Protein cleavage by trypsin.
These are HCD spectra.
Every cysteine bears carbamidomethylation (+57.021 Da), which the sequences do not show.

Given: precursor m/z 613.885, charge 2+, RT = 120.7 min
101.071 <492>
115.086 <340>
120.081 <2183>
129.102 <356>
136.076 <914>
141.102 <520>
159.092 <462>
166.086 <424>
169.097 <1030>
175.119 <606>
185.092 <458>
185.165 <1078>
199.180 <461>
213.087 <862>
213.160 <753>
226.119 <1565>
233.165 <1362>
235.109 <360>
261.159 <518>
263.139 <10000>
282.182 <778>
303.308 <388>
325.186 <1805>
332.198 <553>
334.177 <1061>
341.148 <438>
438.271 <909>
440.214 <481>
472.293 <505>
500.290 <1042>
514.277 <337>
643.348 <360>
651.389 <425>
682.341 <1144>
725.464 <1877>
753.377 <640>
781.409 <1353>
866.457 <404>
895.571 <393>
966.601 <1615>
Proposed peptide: FIAGIPINLLR (confidence 0.65) / another sequence or form (confidence 0.35)
Identified fragments: [(175.119, "y1"), (725.464, "y6"), (895.571, "y8"), (966.601, "y9"), (261.159, "b2"), (332.198, "b3"), (233.165, "a2"), (325.186, "internal PIN"), (438.271, "internal IPIN"), (120.081, "Imm-F")]